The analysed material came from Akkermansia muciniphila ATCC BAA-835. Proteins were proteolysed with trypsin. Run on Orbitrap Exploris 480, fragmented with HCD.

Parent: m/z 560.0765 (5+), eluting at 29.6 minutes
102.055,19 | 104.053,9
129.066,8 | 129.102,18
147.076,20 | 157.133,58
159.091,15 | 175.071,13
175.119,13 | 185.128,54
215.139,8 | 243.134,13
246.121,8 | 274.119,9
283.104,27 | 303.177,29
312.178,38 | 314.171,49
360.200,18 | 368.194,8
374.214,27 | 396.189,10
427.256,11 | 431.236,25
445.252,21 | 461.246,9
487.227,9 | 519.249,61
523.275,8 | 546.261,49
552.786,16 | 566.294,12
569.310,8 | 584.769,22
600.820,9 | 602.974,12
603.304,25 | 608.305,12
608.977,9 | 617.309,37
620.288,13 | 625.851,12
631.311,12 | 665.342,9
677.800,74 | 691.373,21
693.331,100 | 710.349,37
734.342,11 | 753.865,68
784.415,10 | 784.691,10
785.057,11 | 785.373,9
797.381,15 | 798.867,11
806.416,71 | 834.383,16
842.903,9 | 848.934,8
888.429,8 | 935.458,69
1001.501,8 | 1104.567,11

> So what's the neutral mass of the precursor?
2795.346 Da, the result of (m/z minus 1.00728) times 5.

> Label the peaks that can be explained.
y1 175.119
y3 303.177
y4 374.214
y5 445.252
y7 631.311
y10 1001.501
y12^2+ 600.820
y13^2+ 665.342
b4^2+ 312.178
b8^2+ 519.249
b9^2+ 584.769
b10^2+ 620.288
b11^2+ 677.800
b12^2+ 734.342
b13^2+ 798.867
b14^2+ 834.383
immonium E 102.055
immonium M 104.053

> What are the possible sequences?
RFRYANNDMADLEAKLQEADAAGAR (99%)
Likely interfering peptide: ALELFDAGGAR (2+), giving b2 185.128, b3 314.171, y4 360.200, b4 427.256, y5 431.236, y6 546.261, y7 693.331, y8 806.416, y9 935.458